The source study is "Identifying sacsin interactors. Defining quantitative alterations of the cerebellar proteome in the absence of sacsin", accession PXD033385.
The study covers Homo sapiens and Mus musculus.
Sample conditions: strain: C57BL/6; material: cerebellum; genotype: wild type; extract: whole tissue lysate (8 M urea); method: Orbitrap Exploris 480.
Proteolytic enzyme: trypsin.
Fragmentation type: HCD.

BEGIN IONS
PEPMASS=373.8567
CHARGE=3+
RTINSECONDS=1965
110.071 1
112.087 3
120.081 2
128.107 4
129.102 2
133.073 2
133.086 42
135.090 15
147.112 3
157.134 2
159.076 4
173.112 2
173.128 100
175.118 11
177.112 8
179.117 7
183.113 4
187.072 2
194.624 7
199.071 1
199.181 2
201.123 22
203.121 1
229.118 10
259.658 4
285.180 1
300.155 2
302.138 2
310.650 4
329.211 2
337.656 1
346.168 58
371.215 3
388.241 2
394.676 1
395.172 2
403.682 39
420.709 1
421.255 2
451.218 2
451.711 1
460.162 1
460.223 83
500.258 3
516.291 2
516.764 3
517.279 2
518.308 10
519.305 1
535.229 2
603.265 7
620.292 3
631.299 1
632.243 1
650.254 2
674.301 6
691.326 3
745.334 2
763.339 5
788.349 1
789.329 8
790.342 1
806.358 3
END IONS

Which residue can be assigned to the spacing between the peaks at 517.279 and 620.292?
The step is 103.013; cysteine (C) has residue mass 103.009 and matches it.

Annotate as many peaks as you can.
112.09  immonium R-NH3
159.08  int(DA-CO)
173.13  a2
175.12  y1
183.11  b2-H2O
187.07  int(DA)
194.62  y3(2+)
201.12  b2
229.12  int(LD)
300.16  int(LDA)
302.14  y5-NH3(2+)
310.65  y5(2+)
337.66  y6-NH3(2+)
346.17  y6(2+)
371.22  y3-NH3
388.24  y3
394.68  y7-H2O(2+)
395.17  y7-NH3(2+)
403.68  y7(2+)
451.22  y8-H2O(2+)
451.71  y8-NH3(2+)
460.22  y8(2+)
500.26  y4-NH3
516.76  y9(2+)
517.28  y4
603.27  y5-NH3
620.29  y5
674.30  y6-NH3
691.33  y6
788.35  y7-H2O
789.33  y7-NH3
806.36  y7

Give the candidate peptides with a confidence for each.
SLLDACEGRR 0.99

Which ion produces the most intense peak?
The m/z 173.128 peak is a2, meaning the first 2 residues (SL), charge 1+, minus CO.

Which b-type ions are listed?
b2.

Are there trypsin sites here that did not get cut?
The number of missed sites is 1: after R9.